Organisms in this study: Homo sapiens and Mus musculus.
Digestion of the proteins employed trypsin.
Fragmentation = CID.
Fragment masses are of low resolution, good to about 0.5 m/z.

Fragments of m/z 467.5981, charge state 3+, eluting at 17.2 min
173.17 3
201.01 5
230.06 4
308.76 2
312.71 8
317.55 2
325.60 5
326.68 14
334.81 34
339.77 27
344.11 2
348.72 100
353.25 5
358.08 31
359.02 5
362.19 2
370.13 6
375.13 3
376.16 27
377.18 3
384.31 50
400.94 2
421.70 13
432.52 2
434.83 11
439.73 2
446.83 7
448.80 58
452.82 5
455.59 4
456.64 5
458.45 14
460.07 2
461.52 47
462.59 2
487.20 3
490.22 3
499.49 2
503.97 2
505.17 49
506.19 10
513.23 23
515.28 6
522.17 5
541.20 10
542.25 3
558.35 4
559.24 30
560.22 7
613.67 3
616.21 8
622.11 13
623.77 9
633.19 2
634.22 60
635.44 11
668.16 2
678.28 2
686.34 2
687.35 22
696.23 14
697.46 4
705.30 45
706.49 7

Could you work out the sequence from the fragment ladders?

The precursor's neutral mass is 1399.772 Da, given m/z 467.5981 and charge 3+.

The y series goes from the C-terminus, and its starting value is water plus a proton (19.018):
y1 376.16: +357.14 = K(+229.16)
y2 505.17: +129.01 = E
y3 634.22: +129.05 = E
y4 705.30: +71.08 = A
From the last y ion to the whole peptide (MH+): 695.48 = a stretch that the mass alone does not identify

Beginning at a proton (1.007), read the b ions from the N-terminus:
b? 559.24: +558.23 = a stretch that the mass alone does not identify
b? 696.23: +136.99 = H

That gives (558.23 Da)HAEEK[TMT6plex]; these steps do not settle the rest.

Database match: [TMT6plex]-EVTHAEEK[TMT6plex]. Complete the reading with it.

558.23 = [TMT6plex]-EVT (calculated 558.322)
Whole peptide: calculated 1399.771 Da, measured 1399.772.

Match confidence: secure
Assigned peaks: 348.72 [b4++], 634.22 [y3+], 448.80 [b6++], 384.31 [b5++], 505.17 [y2+], 461.52 [precursor-H2O+++], 705.30 [y4+], 358.08 [y1-H2O+], 559.24 [b3+], 339.77 [b4-H2O++], 376.16 [y1+], 696.23 [b4+], 421.70 [y5++], 541.20 [b3-H2O+], 506.19 [y2+ M+1], 616.21 [y3-H2O+], 706.49 [y4+ M+1], 560.22 [b3+ M+1], 353.25 [y4++], 487.20 [y2-H2O+], 377.18 [y1+ M+1], 542.25 [b3-H2O+ M+1], 678.28 [b4-H2O+]